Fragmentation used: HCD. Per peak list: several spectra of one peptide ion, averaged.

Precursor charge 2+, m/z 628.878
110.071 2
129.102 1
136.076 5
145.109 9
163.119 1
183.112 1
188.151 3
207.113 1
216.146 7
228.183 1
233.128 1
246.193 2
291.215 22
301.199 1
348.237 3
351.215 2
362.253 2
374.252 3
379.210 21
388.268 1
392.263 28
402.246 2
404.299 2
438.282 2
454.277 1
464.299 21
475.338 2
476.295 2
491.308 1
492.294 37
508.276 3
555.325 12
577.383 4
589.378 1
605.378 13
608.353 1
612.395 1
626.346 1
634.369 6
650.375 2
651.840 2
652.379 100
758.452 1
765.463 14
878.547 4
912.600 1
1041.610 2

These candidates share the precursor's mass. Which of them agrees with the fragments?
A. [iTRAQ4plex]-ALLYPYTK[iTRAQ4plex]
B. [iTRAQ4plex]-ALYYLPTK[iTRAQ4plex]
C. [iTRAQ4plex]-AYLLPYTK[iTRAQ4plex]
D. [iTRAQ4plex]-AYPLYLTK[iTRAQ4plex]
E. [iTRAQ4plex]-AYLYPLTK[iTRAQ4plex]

Answer: C

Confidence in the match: confident
Assignments: [(652.379, "y4"), (492.294, "b3"), (392.263, "y2"), (291.215, "y1"), (464.299, "a3"), (379.210, "b2"), (765.463, "y5"), (605.378, "b4"), (555.325, "y3"), (145.109, "tag ion"), (216.146, "b1"), (634.369, "y4-H2O"), (136.076, "imm Y"), (577.383, "a4"), (878.547, "y6"), (374.252, "y2-H2O"), (188.151, "a1"), (1041.610, "y7"), (351.215, "a2")]